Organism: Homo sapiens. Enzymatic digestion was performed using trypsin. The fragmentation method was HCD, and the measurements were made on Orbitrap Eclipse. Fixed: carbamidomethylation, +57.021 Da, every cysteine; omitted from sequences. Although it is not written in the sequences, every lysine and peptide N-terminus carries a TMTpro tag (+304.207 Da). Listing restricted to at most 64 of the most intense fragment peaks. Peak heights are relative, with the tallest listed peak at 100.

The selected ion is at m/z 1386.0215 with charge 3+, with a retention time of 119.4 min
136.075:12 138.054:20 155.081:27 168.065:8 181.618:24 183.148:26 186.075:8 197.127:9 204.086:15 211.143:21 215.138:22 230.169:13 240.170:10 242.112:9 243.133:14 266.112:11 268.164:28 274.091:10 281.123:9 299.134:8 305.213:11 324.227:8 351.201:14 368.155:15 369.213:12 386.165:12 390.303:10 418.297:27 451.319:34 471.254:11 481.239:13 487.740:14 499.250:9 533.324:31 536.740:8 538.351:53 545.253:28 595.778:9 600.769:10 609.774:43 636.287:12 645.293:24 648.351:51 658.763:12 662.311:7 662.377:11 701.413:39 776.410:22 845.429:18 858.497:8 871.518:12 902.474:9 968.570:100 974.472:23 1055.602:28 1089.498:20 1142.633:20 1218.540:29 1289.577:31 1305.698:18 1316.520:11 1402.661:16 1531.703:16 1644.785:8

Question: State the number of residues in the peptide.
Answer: 33 residues.

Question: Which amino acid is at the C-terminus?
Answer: It is lysine (K).

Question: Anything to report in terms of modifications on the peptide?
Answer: Yes. The peptide carries the following: phosphorylation on S5.

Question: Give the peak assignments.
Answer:
451.319  y1
538.351  y2
701.413  y3
871.518  y5
968.570  y6
1055.602  y7
1142.633  y8
1305.698  y9
902.474  y15(2+)
418.297  b1
533.324  b2
648.351  b3
776.410  b4
1316.520  b8
845.429  b5-H3PO4
974.472  b6-H3PO4
1089.498  b7-H3PO4
1218.540  b8-H3PO4
1289.577  b9-H3PO4
1402.661  b10-H3PO4
1531.703  b11-H3PO4
1644.785  b12-H3PO4
390.303  a1
155.081  int GP
183.148  int PL-CO
197.127  int IT-H2O
211.143  int PL
215.138  int IT
242.112  int PGS
243.133  int LE
268.164  int GPL
299.134  int PGSG
324.227  int PLI
369.213  int ITPG
386.165  int PGSGS
499.250  int PGSGSI
136.075  Y immonium
305.213  whole tag

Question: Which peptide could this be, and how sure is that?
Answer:
* LDDQS[+79.9663]EDEALELEGPLITPGSGSIYSSPGLYSK (99%)

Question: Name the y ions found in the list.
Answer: y1, y2, y3, y5, y6, y7, y8, y9 and y15.

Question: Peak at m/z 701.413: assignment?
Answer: You are looking at y3 at m/z 701.413, which corresponds to the last 3 residues (YSK), charge 1+.

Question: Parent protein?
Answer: Fermitin family homolog 2 (FERMT2, Q96AC1), residues 155 to 187.